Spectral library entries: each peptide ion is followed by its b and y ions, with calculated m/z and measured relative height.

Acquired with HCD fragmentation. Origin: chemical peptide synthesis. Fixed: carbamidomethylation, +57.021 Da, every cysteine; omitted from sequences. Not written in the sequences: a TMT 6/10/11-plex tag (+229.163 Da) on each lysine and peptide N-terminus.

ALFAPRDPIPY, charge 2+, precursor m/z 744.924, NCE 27
mz 279.1339 | rel 1.000 | annotation y2 / mz 301.2073 | rel 0.190 | annotation b1 / mz 414.2914 | rel 0.230 | annotation b2 /
mz 443.2790 | rel 0.100 | annotation b6(2+) / mz 489.2708 | rel 0.060 | annotation y4 / mz 500.7925 | rel 0.910 | annotation b7(2+) /
mz 561.3598 | rel 0.120 | annotation b3 / mz 605.8609 | rel 0.740 | annotation b9(2+) / mz 632.3969 | rel 0.240 | annotation b4 /
mz 654.3873 | rel 0.160 | annotation b10(2+) / mz 857.4516 | rel 0.140 | annotation y7 / mz 928.4887 | rel 0.150 | annotation y8 /
mz 1000.5778 | rel 0.090 | annotation b7 / mz 1075.5571 | rel 0.190 | annotation y9 / mz 1188.6411 | rel 0.140 | annotation y10 /
mz 1210.7146 | rel 0.340 | annotation b9

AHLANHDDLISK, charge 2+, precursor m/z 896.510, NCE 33
mz 301.2073 | rel 0.530 | annotation b1 / mz 376.2757 | rel 0.550 | annotation y1 / mz 438.2662 | rel 1.000 | annotation b2 /
mz 463.3078 | rel 0.550 | annotation y2 / mz 551.3503 | rel 0.810 | annotation b3 / mz 622.3874 | rel 0.600 | annotation b4 /
mz 689.4759 | rel 0.610 | annotation y4 / mz 736.4304 | rel 0.440 | annotation b5 / mz 746.4095 | rel 0.510 | annotation y11(2+) /
mz 804.5028 | rel 0.660 | annotation y5 / mz 919.5298 | rel 0.360 | annotation y6 / mz 988.5162 | rel 0.290 | annotation b7 /
mz 1056.5887 | rel 0.440 | annotation y7 / mz 1103.5431 | rel 0.520 | annotation b8 / mz 1170.6316 | rel 0.400 | annotation y8 /
mz 1216.6272 | rel 0.230 | annotation b9 / mz 1241.6687 | rel 0.430 | annotation y9

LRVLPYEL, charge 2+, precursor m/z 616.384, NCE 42
mz 132.1019 | rel 0.333 | annotation y1 / mz 343.2543 | rel 0.140 | annotation b1 / mz 356.2576 | rel 0.473 | annotation b4(2+) /
mz 404.7840 | rel 1.000 | annotation b5(2+) / mz 424.2078 | rel 0.043 | annotation y3 / mz 486.3156 | rel 0.323 | annotation b6(2+) /
mz 499.3554 | rel 0.215 | annotation b2 / mz 521.2606 | rel 0.129 | annotation y4 / mz 550.8369 | rel 0.247 | annotation b7(2+) /
mz 598.4238 | rel 0.097 | annotation b3 / mz 634.3447 | rel 0.022 | annotation y5 / mz 711.5079 | rel 0.140 | annotation b4 /
mz 808.5606 | rel 0.022 | annotation b5 / mz 889.5142 | rel 0.032 | annotation y7 / mz 971.6240 | rel 0.065 | annotation b6 /
mz 1100.6665 | rel 0.022 | annotation b7

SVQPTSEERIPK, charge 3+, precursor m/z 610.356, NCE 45
mz 237.1679 | rel 0.060 | annotation y2(2+) / mz 317.2022 | rel 0.500 | annotation b1 / mz 371.7605 | rel 0.090 | annotation y4(2+) /
mz 376.2757 | rel 0.270 | annotation y1 / mz 416.2707 | rel 0.440 | annotation b2 / mz 436.2818 | rel 0.130 | annotation y5(2+) /
mz 473.3285 | rel 1.000 | annotation y2 / mz 544.3292 | rel 0.790 | annotation b3 / mz 586.4125 | rel 0.110 | annotation y3 /
mz 622.3276 | rel 0.080 | annotation b9(2+) / mz 641.3820 | rel 0.020 | annotation b4 / mz 643.3693 | rel 0.110 | annotation y9(2+) /
mz 707.3986 | rel 0.020 | annotation y10(2+) / mz 756.9328 | rel 0.020 | annotation y11(2+) / mz 829.4617 | rel 0.070 | annotation b6 /
mz 871.5563 | rel 0.040 | annotation y5 / mz 958.5043 | rel 0.060 | annotation b7 / mz 1087.5469 | rel 0.080 | annotation b8 /
mz 1188.6786 | rel 0.030 | annotation y8 / mz 1243.6479 | rel 0.010 | annotation b9 / mz 1285.7313 | rel 0.180 | annotation y9 /
mz 1356.7321 | rel 0.010 | annotation b10

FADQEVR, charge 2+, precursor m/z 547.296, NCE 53
mz 175.1190 | rel 1.000 | annotation y1 / mz 274.1874 | rel 0.330 | annotation y2 / mz 377.2386 | rel 0.280 | annotation b1 /
mz 403.2299 | rel 0.020 | annotation y3 / mz 448.2757 | rel 0.170 | annotation b2 / mz 531.2885 | rel 0.120 | annotation y4 /
mz 563.3027 | rel 0.520 | annotation b3 / mz 646.3155 | rel 0.010 | annotation y5 / mz 691.3613 | rel 0.060 | annotation b4 /
mz 717.3526 | rel 0.020 | annotation y6 / mz 820.4039 | rel 0.010 | annotation b5

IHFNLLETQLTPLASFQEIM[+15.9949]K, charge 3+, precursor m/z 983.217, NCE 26
mz 318.7012 | rel 0.010 | annotation y3(2+) / mz 343.2543 | rel 0.030 | annotation b1 / mz 371.2159 | rel 0.040 | annotation b4(2+) /
mz 376.2757 | rel 0.160 | annotation y1 / mz 383.2225 | rel 0.030 | annotation y4(2+) / mz 427.7579 | rel 0.150 | annotation b5(2+) /
mz 447.2518 | rel 0.030 | annotation y5(2+) / mz 480.3132 | rel 0.040 | annotation b2 / mz 484.3000 | rel 0.100 | annotation b6(2+) /
mz 520.7860 | rel 0.020 | annotation y6(2+) / mz 523.3112 | rel 0.240 | annotation y2 / mz 548.8213 | rel 0.360 | annotation b7(2+) /
mz 564.3021 | rel 0.010 | annotation y7(2+) / mz 599.3451 | rel 0.240 | annotation b8(2+) / mz 627.3816 | rel 0.040 | annotation b3 /
mz 636.3952 | rel 0.180 | annotation y3 / mz 663.3744 | rel 1.000 | annotation b9(2+) / mz 704.8890 | rel 0.820 | annotation y10(2+) /
mz 719.9164 | rel 0.730 | annotation b10(2+) / mz 741.4245 | rel 0.040 | annotation b4 / mz 755.4128 | rel 0.190 | annotation y11(2+) /
mz 765.4378 | rel 0.190 | annotation y4 / mz 770.4402 | rel 0.770 | annotation b11(2+) / mz 818.9666 | rel 0.080 | annotation b12(2+) /
mz 854.5086 | rel 0.090 | annotation b5 / mz 875.5087 | rel 0.110 | annotation b13(2+) / mz 893.4964 | rel 0.190 | annotation y5 /
mz 911.0272 | rel 0.070 | annotation b14(2+) / mz 954.5433 | rel 0.040 | annotation b15(2+) / mz 967.5927 | rel 0.130 | annotation b6 /
mz 1040.5648 | rel 0.130 | annotation y6 / mz 1092.1067 | rel 0.030 | annotation b17(2+) / mz 1096.6353 | rel 0.150 | annotation b7 /
mz 1127.5968 | rel 0.270 | annotation y7 / mz 1156.6281 | rel 0.050 | annotation b18(2+) / mz 1197.6830 | rel 0.060 | annotation b8 /
mz 1198.6339 | rel 0.130 | annotation y8 / mz 1213.1700 | rel 0.020 | annotation b19(2+) / mz 1286.6877 | rel 0.010 | annotation b20(2+) /
mz 1311.7180 | rel 0.020 | annotation y9 / mz 1325.7415 | rel 0.060 | annotation b9 / mz 1408.7708 | rel 0.530 | annotation y10 /
mz 1438.8256 | rel 0.100 | annotation b10 / mz 1509.8185 | rel 0.090 | annotation y11 / mz 1539.8733 | rel 0.140 | annotation b11 /
mz 1622.9025 | rel 0.020 | annotation y12

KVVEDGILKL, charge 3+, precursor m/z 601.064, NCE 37
mz 132.1019 | rel 0.010 | annotation y1 / mz 294.2177 | rel 0.170 | annotation b1(2+) / mz 343.7519 | rel 0.310 | annotation b2(2+) /
mz 393.2861 | rel 0.340 | annotation b3(2+) / mz 457.8074 | rel 0.250 | annotation b4(2+) / mz 489.3598 | rel 0.280 | annotation y2 /
mz 515.3209 | rel 1.000 | annotation b5(2+) / mz 543.8316 | rel 0.440 | annotation b6(2+) / mz 600.3737 | rel 0.400 | annotation b7(2+) /
mz 602.4438 | rel 0.320 | annotation y3 / mz 656.9156 | rel 0.150 | annotation b8(2+) / mz 686.4965 | rel 0.030 | annotation b2 /
mz 715.5280 | rel 0.030 | annotation y4 / mz 772.5494 | rel 0.270 | annotation y5 / mz 785.5649 | rel 0.020 | annotation b3 /
mz 887.5764 | rel 0.080 | annotation y6 / mz 914.6075 | rel 0.010 | annotation b4 / mz 1016.6190 | rel 0.080 | annotation y7 /
mz 1029.6345 | rel 0.040 | annotation b5 / mz 1086.6559 | rel 0.050 | annotation b6 / mz 1115.6874 | rel 0.050 | annotation y8 /
mz 1199.7400 | rel 0.040 | annotation b7 / mz 1214.7557 | rel 0.020 | annotation y9 / mz 1312.8241 | rel 0.030 | annotation b8

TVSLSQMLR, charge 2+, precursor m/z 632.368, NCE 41
mz 175.1190 | rel 1.000 | annotation y1 / mz 288.2030 | rel 0.100 | annotation y2 / mz 331.2179 | rel 0.400 | annotation b1 /
mz 419.2435 | rel 0.100 | annotation y3 / mz 430.2863 | rel 0.210 | annotation b2 / mz 517.3184 | rel 0.510 | annotation b3 /
mz 547.3021 | rel 0.060 | annotation y4 / mz 630.4024 | rel 0.450 | annotation b4 / mz 634.3341 | rel 0.130 | annotation y5 /
mz 717.4344 | rel 0.350 | annotation b5 / mz 747.4182 | rel 0.100 | annotation y6 / mz 834.4502 | rel 0.260 | annotation y7 /
mz 845.4930 | rel 0.500 | annotation b6 / mz 933.5186 | rel 0.260 | annotation y8 / mz 976.5335 | rel 0.150 | annotation b7

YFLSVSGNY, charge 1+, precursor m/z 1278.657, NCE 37
mz 393.2336 | rel 0.820 | annotation b1 / mz 540.3019 | rel 1.000 | annotation b2 / mz 653.3860 | rel 0.630 | annotation b3 /
mz 740.4180 | rel 0.730 | annotation b4 / mz 839.4865 | rel 0.120 | annotation b5 / mz 926.5185 | rel 0.070 | annotation b6 /
mz 983.5400 | rel 0.030 | annotation b7 / mz 1097.5829 | rel 0.030 | annotation b8

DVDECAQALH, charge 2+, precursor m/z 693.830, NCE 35
mz 156.0768 | rel 1.000 | annotation y1 / mz 269.1608 | rel 0.180 | annotation y2 / mz 340.1979 | rel 0.060 | annotation y3 /
mz 345.1971 | rel 0.070 | annotation b1 / mz 444.2656 | rel 0.040 | annotation b2 / mz 559.2925 | rel 0.140 | annotation b3 /
mz 688.3351 | rel 0.100 | annotation b4 / mz 848.3657 | rel 0.100 | annotation b5 / mz 919.4029 | rel 0.100 | annotation b6 /
mz 1047.4614 | rel 0.130 | annotation b7 / mz 1118.4985 | rel 0.120 | annotation b8 / mz 1231.5826 | rel 0.040 | annotation b9

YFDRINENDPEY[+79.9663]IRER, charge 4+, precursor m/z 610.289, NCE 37
mz 175.1190 | rel 0.100 | annotation y1 / mz 230.6350 | rel 0.040 | annotation y3(2+) / mz 287.1770 | rel 0.040 | annotation y4(2+) /
mz 304.1616 | rel 0.040 | annotation y2 / mz 393.2336 | rel 0.040 | annotation b1 / mz 406.2186 | rel 0.050 | annotation b4(2+) /
mz 408.6918 | rel 0.110 | annotation y5(2+) / mz 460.2627 | rel 0.020 | annotation y3 / mz 519.7822 | rel 0.040 | annotation b6(2+) /
mz 521.7395 | rel 1.000 | annotation y7(2+) / mz 540.3019 | rel 0.030 | annotation b2 / mz 573.3467 | rel 0.020 | annotation y4 /
mz 584.3034 | rel 0.070 | annotation b7(2+) / mz 595.2756 | rel 0.040 | annotation y13(3+) / mz 636.2744 | rel 0.030 | annotation y9(2+) /
mz 641.3249 | rel 0.080 | annotation b8(2+) / mz 655.3289 | rel 0.080 | annotation b3 / mz 682.6407 | rel 0.010 | annotation y15(3+) /
mz 698.8384 | rel 0.950 | annotation b9(2+) / mz 747.3647 | rel 0.020 | annotation b10(2+) / mz 755.3456 | rel 0.020 | annotation b15(3+) /
mz 757.8172 | rel 0.020 | annotation y11(2+) / mz 811.8860 | rel 0.050 | annotation b11(2+) / mz 816.3764 | rel 0.040 | annotation y5 /
mz 933.4009 | rel 0.010 | annotation b12(2+) / mz 945.4189 | rel 0.030 | annotation y6 / mz 1042.4717 | rel 0.020 | annotation y7

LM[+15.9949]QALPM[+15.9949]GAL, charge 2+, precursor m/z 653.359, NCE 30
mz 132.1019 | rel 0.040 | annotation y1 / mz 203.1390 | rel 0.010 | annotation y2 / mz 260.1605 | rel 0.020 | annotation y3 /
mz 343.2543 | rel 0.020 | annotation b1 / mz 407.1959 | rel 0.020 | annotation y4 / mz 490.2897 | rel 0.020 | annotation b2 /
mz 504.2487 | rel 0.400 | annotation y5 / mz 617.3327 | rel 0.010 | annotation y6 / mz 618.3483 | rel 0.050 | annotation b3 /
mz 689.3854 | rel 0.260 | annotation b4 / mz 802.4694 | rel 1.000 | annotation b5 / mz 1046.5576 | rel 0.020 | annotation b7

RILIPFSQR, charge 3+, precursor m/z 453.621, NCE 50
mz 175.1190 | rel 0.460 | annotation y1 / mz 193.6393 | rel 1.000 | annotation b1(2+) / mz 303.1775 | rel 0.060 | annotation y2 /
mz 306.7234 | rel 0.200 | annotation b3(2+) / mz 363.2654 | rel 0.070 | annotation b4(2+) / mz 386.2713 | rel 0.360 | annotation b1 /
mz 390.2096 | rel 0.140 | annotation y3 / mz 411.7918 | rel 0.040 | annotation b5(2+) / mz 499.3554 | rel 0.090 | annotation b2 /
mz 537.2780 | rel 0.170 | annotation y4 / mz 612.4395 | rel 0.120 | annotation b3 / mz 634.3307 | rel 0.190 | annotation y5 /
mz 725.5235 | rel 0.030 | annotation b4 / mz 747.4148 | rel 0.010 | annotation y6